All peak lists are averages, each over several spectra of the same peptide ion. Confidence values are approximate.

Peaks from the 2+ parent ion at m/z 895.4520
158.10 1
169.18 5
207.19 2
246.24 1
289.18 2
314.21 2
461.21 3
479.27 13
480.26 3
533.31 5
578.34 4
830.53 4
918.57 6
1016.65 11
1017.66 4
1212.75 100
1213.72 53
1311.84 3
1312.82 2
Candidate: FSDEVPVVSLEGIDGAR (prob. 0.90)
Chemical formula: C78H124N20O28; Explained intensity: 91%; Cleavages seen: 5 of 16; Stretches of unproven order: F1-E4, P6-V7, V8-S9, L10-G15, A16-R17
Annotation:
mz,ion
246.24,y2
830.53,y8
1016.65,y10
1212.75,y12
1311.84,y13
479.27,b4
578.34,b5
158.10,y1-NH3
461.21,b4-H2O
207.19,a2
480.26,b4 isotope
1017.66,y10 isotope
1213.72,y12 isotope
1312.82,y13 isotope

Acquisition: The sample derives from Zea mays. MS2 fragmentation method: HCD. Fragment m/z values are accurate only to about 0.5.